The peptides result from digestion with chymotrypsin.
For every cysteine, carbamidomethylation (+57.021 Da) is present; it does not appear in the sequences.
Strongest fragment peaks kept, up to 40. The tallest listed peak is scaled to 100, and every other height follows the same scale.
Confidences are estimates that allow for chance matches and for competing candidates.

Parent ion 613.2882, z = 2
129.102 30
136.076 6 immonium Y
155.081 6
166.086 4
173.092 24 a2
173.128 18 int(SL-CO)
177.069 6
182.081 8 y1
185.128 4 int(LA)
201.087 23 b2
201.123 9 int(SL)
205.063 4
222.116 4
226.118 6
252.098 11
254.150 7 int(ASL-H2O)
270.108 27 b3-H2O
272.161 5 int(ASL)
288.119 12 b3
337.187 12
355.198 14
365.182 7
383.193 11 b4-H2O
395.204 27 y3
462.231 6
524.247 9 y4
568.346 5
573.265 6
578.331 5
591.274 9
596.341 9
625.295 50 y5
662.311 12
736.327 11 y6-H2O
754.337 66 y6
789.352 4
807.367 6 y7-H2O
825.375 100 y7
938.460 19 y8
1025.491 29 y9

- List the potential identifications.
  #1 EASLAETEGRY (0.99)

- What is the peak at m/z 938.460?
  The ion y8 gives the peak at m/z 938.460; it corresponds to the last 8 residues (LAETEGRY), charge 1+.

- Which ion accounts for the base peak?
  The signal at m/z 825.375 corresponds to y7, namely the last 7 residues (AETEGRY), charge 1+.

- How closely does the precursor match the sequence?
  The calculated m/z equals 613.2884; accordingly, the error equals -0.3 ppm.

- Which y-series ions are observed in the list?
  y1, y3, y4, y5, y6, y7, y8 and y9.